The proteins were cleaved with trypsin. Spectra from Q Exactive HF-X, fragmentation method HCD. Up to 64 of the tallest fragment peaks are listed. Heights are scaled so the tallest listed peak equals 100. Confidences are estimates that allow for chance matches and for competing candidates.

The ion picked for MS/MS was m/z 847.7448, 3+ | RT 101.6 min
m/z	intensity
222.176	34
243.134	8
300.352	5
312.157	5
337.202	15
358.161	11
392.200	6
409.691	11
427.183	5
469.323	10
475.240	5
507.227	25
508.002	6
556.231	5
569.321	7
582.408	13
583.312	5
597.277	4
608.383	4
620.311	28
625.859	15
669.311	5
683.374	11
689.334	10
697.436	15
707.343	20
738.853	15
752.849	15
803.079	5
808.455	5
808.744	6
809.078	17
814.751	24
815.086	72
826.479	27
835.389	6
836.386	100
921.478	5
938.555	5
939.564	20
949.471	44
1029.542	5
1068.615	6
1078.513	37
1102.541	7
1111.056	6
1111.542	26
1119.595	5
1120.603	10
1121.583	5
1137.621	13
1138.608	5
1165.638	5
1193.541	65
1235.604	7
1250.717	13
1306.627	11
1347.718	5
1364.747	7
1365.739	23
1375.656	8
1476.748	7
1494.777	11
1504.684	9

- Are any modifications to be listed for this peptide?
  Yes. Present: a heavy SILAC label on R1, phosphorylation on S12, a SILAC label on K18 and a SILAC label on K21.

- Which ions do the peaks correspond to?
    222.176 y2
  337.202 y3
  469.323 y4
  582.408 y5
  697.436 y6
  826.479 y7
  939.564 y8
  1068.615 y9
  1235.604 y10
  392.200 b3
  507.227 b4
  620.311 b5
  707.343 b6
  836.386 b7
  949.471 b8
  475.240 b8++
  1078.513 b9
  1193.541 b10
  597.277 b10++
  1306.627 b11
  1137.621 y10-H3PO4
  569.321 y10-H3PO4++
  1250.717 y11-H3PO4
  625.859 y11-H3PO4++
  1365.739 y12-H3PO4
  683.374 y12-H3PO4++
  1494.777 y13-H3PO4
  689.334 b6-H2O
  409.691 b7-H2O++
  1375.656 b12-H3PO4
  1504.684 b13-H3PO4
  752.849 b13-H3PO4++
  1111.542 b19-H3PO4++
  921.478 a8
  815.086 prec-H3PO4+++
  243.134 internal EL
  358.161 internal LED

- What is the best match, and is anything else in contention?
  R[Label:13C(6)]NDDISELEDLS[Phospho]ELEDLK[Label:2H(4)]DAK[Label:2H(4)]
Match probability: 0.99
Close rivals: n/a

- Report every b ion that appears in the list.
  b3, b4, b5, b6, b7, b8, b9, b10 and b11.

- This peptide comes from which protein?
  SWI/SNF-related matrix-associated actin-dependent regulator of chromatin subfamily A containing DEAD/H box 1 (SMARCAD1, Q9H4L7), residues 141 to 161.

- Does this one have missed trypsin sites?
  No missed sites.